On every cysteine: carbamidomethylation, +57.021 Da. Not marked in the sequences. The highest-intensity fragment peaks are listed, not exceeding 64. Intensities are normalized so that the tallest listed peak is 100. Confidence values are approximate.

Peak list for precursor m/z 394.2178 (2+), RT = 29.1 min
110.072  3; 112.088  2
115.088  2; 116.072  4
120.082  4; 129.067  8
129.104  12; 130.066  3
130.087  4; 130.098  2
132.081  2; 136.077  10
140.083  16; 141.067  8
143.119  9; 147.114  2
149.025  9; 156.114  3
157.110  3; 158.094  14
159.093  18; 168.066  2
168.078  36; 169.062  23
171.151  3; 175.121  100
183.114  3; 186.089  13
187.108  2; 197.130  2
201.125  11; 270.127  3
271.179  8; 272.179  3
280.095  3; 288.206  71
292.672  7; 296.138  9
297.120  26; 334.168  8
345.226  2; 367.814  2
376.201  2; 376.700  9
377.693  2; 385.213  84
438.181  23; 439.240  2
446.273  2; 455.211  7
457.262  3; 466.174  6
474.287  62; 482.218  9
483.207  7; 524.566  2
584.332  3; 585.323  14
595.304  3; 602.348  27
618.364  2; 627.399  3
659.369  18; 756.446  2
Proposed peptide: QGQWLR, 99%
Modified residues: none | Molecular formula: C35H54N12O9 | Calculated mass: 786.4137 Da | Explained intensity: 72% | Residues the ladder does not order: none
Peak annotations: {"112.09": "imm R-17", "157.11": "y(1)-18", "158.09": "a(2)", "159.09": "imm W", "168.08": "b(2)-18", "169.06": "b(2)-17", "175.12": "y(1)", "186.09": "b(2)", "271.18": "y(2)-17", "288.21": "y(2)", "296.14": "b(3)-18", "297.12": "b(3)-17", "385.21": "precursor-18^2", "457.26": "y(3)-17", "474.29": "y(3)", "482.22": "b(4)-18", "483.21": "b(4)-17", "584.33": "y(4)-18", "585.32": "y(4)-17", "595.30": "b(5)-18", "602.35": "y(4)", "659.37": "y(5)"}

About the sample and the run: The sample originates from Homo sapiens. The protease used was trypsin. MS2 fragmentation method: HCD.